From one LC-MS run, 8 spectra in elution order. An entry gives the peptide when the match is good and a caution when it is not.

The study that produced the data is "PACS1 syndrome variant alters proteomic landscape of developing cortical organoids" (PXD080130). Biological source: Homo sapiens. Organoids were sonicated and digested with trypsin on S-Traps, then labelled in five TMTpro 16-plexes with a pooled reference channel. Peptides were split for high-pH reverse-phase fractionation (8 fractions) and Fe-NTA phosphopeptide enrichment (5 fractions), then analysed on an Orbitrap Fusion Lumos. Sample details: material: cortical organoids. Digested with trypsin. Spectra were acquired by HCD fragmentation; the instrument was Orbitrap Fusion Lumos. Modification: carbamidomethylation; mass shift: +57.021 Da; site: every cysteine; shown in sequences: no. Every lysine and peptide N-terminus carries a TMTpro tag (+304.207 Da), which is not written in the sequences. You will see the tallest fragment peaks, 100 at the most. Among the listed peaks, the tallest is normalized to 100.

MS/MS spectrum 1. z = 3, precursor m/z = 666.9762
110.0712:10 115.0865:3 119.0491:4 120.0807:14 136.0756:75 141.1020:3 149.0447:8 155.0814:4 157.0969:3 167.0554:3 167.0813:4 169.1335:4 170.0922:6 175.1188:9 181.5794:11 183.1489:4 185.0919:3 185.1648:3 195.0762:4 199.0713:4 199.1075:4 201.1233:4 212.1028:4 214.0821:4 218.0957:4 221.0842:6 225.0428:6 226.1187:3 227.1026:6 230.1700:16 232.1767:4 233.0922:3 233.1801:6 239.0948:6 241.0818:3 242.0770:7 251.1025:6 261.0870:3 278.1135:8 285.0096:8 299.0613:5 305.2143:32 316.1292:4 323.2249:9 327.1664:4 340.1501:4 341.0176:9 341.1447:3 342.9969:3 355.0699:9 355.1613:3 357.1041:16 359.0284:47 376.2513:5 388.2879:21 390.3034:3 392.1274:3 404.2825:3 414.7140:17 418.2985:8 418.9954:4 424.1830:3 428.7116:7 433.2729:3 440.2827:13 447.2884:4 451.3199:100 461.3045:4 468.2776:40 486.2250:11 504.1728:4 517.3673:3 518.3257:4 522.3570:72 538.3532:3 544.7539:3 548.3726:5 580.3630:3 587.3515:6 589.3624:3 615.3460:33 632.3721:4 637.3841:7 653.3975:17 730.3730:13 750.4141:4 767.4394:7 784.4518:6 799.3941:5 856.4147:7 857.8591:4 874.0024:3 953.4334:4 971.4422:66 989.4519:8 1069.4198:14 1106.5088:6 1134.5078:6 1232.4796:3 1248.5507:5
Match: YFDS[+79.9663]GDYNMAK (99%)
Monoisotopic mass: 1997.9091 Da
Stretches of unproven order: S4-D6
Peak annotations:
Imm-F: 120.08
Imm-Y: 136.08
int YN: 278.11
cleaved tag: 305.21
a1: 440.28
y1: 451.32
b1: 468.28
y2: 522.36
a2: 587.35
b2: 615.35
y3: 653.40
b3: 730.37
y4-NH3: 750.41
y4: 767.44
b4-H3PO4: 799.39
b5-H3PO4: 856.41
b6-H3PO4: 971.44
b6: 1069.42
b7-H3PO4: 1134.51
b7: 1232.48
b8-H3PO4: 1248.55

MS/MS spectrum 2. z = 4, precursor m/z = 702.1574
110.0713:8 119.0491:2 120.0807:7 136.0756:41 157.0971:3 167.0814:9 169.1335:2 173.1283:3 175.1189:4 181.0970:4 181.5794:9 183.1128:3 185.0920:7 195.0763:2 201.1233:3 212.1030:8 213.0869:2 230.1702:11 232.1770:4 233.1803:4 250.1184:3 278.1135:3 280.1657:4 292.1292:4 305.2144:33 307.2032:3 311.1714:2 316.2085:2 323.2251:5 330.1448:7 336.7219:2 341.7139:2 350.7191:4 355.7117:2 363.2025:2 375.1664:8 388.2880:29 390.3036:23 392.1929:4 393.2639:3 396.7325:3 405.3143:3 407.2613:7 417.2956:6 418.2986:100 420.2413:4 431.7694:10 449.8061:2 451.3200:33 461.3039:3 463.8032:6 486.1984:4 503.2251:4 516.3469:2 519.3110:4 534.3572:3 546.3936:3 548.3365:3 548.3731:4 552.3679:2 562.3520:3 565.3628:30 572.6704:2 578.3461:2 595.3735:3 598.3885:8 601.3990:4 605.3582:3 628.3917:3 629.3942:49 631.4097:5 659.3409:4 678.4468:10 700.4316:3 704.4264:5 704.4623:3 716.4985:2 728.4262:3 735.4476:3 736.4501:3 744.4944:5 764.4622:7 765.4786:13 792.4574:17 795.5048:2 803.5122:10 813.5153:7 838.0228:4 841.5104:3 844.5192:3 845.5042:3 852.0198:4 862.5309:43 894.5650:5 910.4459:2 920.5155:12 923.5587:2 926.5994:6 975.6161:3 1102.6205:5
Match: IPNYQLS[+79.9663]PTKLPSINK (99%)
Monoisotopic mass: 2804.6023 Da
Stretches of unproven order: P2-N3, L6-S7, P8-T9
Peak annotations:
Imm-Y: 136.08
int PS-CO: 157.10
int PS-H2O: 167.08
int SI-CO: 173.13
int SI-H2O: 183.11
int PS: 185.09
int SI: 201.12
int PN: 212.10
int NY-CO: 250.12
int NY: 278.11
int YQ: 292.13
cleaved tag: 305.21
int PNY: 375.17
a1: 390.30
b1: 418.30
y5²⁺: 431.77
y1: 451.32
int PNYQ: 503.23
int TK-H2O: 516.35
int TK: 534.36
int KL: 546.39
y2-NH3: 548.34
y2: 565.36
a3: 601.40
b3: 629.39
int PTK: 631.41
y3: 678.45
y7²⁺: 704.46
int PTKL: 744.49
a4: 764.46
y4: 765.48
b4: 792.46
y9²⁺: 803.51
y10-H3PO4²⁺: 838.02
y5-H2O: 844.52
y5-NH3: 845.50
y5: 862.53
y11-H3PO4²⁺: 894.57
b5: 920.52
b11-H3PO4²⁺: 923.56
y6: 975.62
b7-H3PO4: 1102.62

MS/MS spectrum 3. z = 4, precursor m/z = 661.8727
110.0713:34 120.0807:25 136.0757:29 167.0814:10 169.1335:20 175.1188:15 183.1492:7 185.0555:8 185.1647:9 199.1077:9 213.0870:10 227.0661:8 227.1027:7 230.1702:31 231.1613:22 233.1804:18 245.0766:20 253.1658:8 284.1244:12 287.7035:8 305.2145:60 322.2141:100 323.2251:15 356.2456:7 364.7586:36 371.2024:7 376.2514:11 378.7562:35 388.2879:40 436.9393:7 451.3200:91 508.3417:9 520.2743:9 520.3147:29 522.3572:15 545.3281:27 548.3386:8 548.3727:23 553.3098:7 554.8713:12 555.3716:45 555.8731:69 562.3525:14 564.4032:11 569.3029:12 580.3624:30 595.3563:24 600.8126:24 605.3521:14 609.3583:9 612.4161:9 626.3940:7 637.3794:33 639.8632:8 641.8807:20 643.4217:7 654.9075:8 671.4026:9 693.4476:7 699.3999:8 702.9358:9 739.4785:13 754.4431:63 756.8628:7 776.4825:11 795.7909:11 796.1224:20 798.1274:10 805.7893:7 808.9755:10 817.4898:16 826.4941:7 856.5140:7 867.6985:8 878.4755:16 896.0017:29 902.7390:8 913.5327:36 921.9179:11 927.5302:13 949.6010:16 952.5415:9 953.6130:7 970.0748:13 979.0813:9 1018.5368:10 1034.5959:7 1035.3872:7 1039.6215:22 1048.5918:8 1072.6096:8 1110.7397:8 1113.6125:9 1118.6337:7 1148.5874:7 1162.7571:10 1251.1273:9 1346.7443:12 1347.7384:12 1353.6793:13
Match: RLS[+79.9663]LPADIRIPDGYLEK (99%)
Monoisotopic mass: 2643.4646 Da
Stretches of unproven order: P5-D7, I8-D12
Peak annotations:
Imm-Y: 136.08
b1²⁺: 231.16
int PAD: 284.12
b2²⁺: 287.70
cleaved tag: 305.21
b3-H3PO4²⁺: 322.21
b3²⁺: 371.20
b4-H3PO4²⁺: 378.76
y1: 451.32
b7-H3PO4²⁺: 520.31
int PADIR: 553.31
y2-H2O: 562.35
b7²⁺: 569.30
y2: 580.36
parent-H3PO4⁴⁺: 637.38
b3-H3PO4: 643.42
b9-H3PO4²⁺: 654.91
y3: 693.45
y10²⁺: 754.44
b12-H3PO4²⁺: 817.49
y4: 856.51
y13²⁺: 896.00
y5: 913.53
b14-H3PO4²⁺: 927.53
y14²⁺: 952.54
b7-H3PO4: 1039.62
b16-H3PO4²⁺: 1048.59

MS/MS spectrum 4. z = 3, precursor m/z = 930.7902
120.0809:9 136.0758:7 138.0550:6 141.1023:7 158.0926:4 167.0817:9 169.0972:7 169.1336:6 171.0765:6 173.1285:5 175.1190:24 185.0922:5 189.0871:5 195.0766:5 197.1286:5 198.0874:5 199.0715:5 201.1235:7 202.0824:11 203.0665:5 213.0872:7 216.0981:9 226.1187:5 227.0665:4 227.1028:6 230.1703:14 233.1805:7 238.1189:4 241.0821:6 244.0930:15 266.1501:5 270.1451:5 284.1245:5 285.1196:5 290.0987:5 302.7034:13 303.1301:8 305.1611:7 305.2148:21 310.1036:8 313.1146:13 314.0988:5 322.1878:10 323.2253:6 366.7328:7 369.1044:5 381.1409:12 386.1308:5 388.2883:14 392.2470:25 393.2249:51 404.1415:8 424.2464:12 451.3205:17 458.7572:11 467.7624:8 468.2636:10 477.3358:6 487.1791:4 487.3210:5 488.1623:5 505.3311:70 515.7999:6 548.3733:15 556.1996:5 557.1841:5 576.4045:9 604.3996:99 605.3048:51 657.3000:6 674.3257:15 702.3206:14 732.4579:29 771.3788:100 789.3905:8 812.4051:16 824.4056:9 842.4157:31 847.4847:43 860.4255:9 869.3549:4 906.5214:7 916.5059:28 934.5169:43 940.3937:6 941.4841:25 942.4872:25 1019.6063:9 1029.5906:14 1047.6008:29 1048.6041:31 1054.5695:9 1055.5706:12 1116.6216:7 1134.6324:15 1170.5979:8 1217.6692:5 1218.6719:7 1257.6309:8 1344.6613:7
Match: SLVQDSLSTNSSDLVAPS[+79.9663]PDAFR (99%)
Monoisotopic mass: 2789.3445 Da
Stretches of unproven order: T9-V15, P17-S18, P19-D20
Peak annotations:
Imm-F: 120.08
int AP-CO: 141.10
y1-NH3: 158.09
int AP: 169.10
int ST-H2O: 171.08
int SL-CO: 173.13
y1: 175.12
int PD-CO: 185.09
int ST: 189.09
int TN-H2O: 198.09
int SL: 201.12
int NS: 202.08
int DS: 203.07
int PD: 213.09
int TN: 216.10
int QD: 244.09
int PDA: 284.12
int STN-H2O: 285.12
int SSD: 290.10
int STN: 303.13
y2-NH3: 305.16
cleaved tag: 305.21
y2: 322.19
b1: 392.25
y3: 393.22
int NSSD: 404.14
a2: 477.34
b2-H2O: 487.32
b2: 505.33
a3: 576.40
b3: 604.40
y5: 605.30
y6-H3PO4: 674.33
b4: 732.46
y7-H3PO4: 771.38
y8-H3PO4: 842.42
b5: 847.48
y7: 869.35
a6: 906.52
b6-H2O: 916.51
b6: 934.52
y8: 940.39
y9-H3PO4: 941.48
y9-H3PO4+i: 942.49
a7: 1019.61
b7-H2O: 1029.59
b7: 1047.60
b7+i: 1048.60
y10-H3PO4: 1054.57
b8-H2O: 1116.62
b8: 1134.63
b9-H2O: 1217.67
b9-H2O+i: 1218.67

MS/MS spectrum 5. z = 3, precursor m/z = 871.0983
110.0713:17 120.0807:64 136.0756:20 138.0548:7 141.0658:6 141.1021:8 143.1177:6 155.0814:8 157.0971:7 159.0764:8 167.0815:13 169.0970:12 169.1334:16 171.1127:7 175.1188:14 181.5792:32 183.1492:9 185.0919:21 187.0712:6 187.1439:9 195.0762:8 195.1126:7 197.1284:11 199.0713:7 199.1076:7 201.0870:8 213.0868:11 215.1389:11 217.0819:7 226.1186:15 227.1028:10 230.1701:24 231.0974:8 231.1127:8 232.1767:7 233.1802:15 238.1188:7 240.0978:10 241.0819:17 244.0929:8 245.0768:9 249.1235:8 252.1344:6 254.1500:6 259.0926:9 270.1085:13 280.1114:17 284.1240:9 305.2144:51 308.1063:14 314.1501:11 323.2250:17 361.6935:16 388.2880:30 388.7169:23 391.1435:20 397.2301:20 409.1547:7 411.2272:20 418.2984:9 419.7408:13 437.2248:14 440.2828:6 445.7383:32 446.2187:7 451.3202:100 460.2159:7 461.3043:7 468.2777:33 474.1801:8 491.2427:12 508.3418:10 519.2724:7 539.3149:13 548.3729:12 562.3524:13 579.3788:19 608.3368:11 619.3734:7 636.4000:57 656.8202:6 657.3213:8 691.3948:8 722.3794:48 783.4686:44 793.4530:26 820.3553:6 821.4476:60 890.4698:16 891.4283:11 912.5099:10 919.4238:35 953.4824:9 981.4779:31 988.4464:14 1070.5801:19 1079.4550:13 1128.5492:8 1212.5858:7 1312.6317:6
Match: YAS[+79.9663]NVCFTTLGTEFGQK (99%)
Monoisotopic mass: 2610.2686 Da
Stretches of unproven order: F7-L10, G11-T12
Peak annotations:
Imm-F: 120.08
Imm-Y: 136.08
cleaved tag: 305.21
int CFT-H2O: 391.14
int CFT: 409.15
a1: 440.28
y1: 451.32
b1: 468.28
b2: 539.31
y2-NH3: 562.35
y2: 579.38
b3-H3PO4: 608.34
y3-NH3: 619.37
y3: 636.40
b4-H3PO4: 722.38
y4: 783.47
b4: 820.36
b5-H3PO4: 821.45
a5: 891.43
y5: 912.51
b5: 919.42
y14²⁺: 953.48
b6-H3PO4: 981.48
y7: 1070.58
b6: 1079.46
b7-H3PO4: 1128.55

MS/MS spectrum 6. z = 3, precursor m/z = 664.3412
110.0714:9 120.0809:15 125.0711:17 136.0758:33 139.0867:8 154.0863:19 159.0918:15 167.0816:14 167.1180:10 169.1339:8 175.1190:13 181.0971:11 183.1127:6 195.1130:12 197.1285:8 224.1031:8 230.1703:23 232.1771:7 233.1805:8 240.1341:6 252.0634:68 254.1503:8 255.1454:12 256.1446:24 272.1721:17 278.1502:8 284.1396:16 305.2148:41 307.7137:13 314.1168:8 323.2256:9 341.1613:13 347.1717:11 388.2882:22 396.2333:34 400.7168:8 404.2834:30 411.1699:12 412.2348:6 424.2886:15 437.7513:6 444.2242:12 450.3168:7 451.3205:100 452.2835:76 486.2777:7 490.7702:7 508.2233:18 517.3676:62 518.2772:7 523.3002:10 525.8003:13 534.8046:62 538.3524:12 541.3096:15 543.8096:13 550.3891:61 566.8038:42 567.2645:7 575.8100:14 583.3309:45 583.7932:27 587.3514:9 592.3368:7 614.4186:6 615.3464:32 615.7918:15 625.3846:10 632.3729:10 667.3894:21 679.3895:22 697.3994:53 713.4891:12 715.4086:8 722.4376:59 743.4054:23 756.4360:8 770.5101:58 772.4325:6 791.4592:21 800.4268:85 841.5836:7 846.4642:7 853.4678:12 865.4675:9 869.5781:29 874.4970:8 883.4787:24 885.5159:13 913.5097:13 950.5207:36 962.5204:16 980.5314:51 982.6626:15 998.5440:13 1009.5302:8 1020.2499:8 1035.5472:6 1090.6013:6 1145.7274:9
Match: FYQGLPWGVS[+79.9663]SLPR (55%); alternatively FYQGLPWGVSS[+79.9663]LPR (45%)
These differ only in where the modification sits.
Peak annotations (best match):
Imm-F: 120.08
Imm-Y: 136.08
Imm-W: 159.09
y1: 175.12
y2-NH3: 255.15
y2: 272.17
cleaved tag: 305.21
int PWG: 341.16
a1: 424.29
b1: 452.28
y9-H3PO4²⁺: 490.77
y5-H3PO4: 541.31
a2: 587.35
b2: 615.35
y7-H3PO4: 697.40
a3: 715.41
b3: 743.41
a4: 772.43
b4: 800.43
y8-H3PO4: 883.48
a5: 885.52
b5: 913.51
y9-H3PO4: 980.53

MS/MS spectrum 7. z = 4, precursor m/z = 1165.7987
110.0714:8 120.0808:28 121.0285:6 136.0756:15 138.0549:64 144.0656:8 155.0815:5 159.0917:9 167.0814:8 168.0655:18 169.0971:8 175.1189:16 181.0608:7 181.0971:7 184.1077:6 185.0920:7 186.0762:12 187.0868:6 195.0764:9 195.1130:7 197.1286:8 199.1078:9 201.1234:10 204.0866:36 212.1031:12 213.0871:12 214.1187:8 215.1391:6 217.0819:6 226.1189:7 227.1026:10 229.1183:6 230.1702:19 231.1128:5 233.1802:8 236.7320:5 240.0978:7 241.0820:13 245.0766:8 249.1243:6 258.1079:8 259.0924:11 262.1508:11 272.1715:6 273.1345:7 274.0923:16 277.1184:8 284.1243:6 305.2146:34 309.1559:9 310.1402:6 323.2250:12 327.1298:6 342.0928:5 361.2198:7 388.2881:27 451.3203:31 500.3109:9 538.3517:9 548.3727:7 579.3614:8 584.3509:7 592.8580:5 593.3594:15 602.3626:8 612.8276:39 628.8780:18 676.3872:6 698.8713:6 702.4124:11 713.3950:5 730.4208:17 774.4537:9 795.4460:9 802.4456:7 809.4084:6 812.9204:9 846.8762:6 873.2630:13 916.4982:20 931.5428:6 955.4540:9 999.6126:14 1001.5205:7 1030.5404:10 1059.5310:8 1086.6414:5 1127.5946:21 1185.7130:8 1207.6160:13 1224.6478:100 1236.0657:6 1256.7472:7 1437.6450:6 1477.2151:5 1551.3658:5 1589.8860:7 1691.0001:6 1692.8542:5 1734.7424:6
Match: KFDSVAFGES[+79.9663]QSEDEQFENDLETDPPNWQQLVSR (45%); alternatively KFDSVAFGESQS[+79.9663]EDEQFENDLETDPPNWQQLVSR (40%)
These differ only in where the modification sits.
Peak annotations (best match):
Imm-F: 120.08
Imm-W: 159.09
y1: 175.12
y2: 262.15
cleaved tag: 305.21
int PPN: 309.16
int DPP: 310.14
y3: 361.22
b3²⁺: 500.31
y5-H2O: 584.35
b5²⁺: 593.36
y5: 602.36
y10²⁺: 612.83
b6²⁺: 628.88
b7²⁺: 702.41
y6-NH3: 713.40
y6: 730.42
b9²⁺: 795.45
y7: 916.50
b3: 999.61
y8: 1030.54
b14-H3PO4²⁺: 1059.53
b4: 1086.64
y9: 1127.59
b5: 1185.71
y10-NH3: 1207.62
y10: 1224.65
b6: 1256.75
b9: 1589.89

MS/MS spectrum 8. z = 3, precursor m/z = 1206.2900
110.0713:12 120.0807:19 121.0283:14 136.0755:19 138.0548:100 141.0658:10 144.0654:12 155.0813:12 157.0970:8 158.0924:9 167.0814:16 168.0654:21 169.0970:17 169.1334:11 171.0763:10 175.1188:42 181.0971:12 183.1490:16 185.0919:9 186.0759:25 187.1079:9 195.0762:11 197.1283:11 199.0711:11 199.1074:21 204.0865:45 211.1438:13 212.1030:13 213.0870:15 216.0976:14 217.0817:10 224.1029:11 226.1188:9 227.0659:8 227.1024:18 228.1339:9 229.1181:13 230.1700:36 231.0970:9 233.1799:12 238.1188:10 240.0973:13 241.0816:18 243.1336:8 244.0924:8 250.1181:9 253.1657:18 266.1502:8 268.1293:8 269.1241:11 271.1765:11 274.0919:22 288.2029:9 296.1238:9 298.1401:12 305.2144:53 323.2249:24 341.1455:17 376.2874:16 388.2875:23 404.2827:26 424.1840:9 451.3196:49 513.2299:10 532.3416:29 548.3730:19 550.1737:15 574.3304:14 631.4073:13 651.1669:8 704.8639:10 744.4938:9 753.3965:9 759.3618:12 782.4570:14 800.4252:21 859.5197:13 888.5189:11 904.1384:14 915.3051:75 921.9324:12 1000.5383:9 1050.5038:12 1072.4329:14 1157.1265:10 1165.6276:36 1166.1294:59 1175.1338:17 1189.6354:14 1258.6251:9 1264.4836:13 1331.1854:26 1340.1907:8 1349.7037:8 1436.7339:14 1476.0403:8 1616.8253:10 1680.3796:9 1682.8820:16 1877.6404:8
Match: VQVLDTNDLRPLFS[+79.9663]PTSYSVSLPENTAIR (60%); alternatively VQVLDTNDLRPLFSPT[+79.9663]SYSVSLPENTAIR (25%)
These differ only in where the modification sits.
Peak annotations (best match):
Imm-F: 120.08
Imm-Y: 136.08
y1-NH3: 158.09
y1: 175.12
y2-NH3: 271.18
y2: 288.20
cleaved tag: 305.21
int PEN: 341.15
a1: 376.29
b1: 404.28
int PENTA: 513.23
b2: 532.34
y5: 574.33
b3: 631.41
b4: 744.49
y7: 800.43
b5: 859.52
y9: 1000.54
y21-H3PO4²⁺: 1165.63
y21-H3PO4²⁺+i: 1166.13
b8: 1189.64
y12: 1349.70
y13: 1436.73
y15-H2O: 1616.83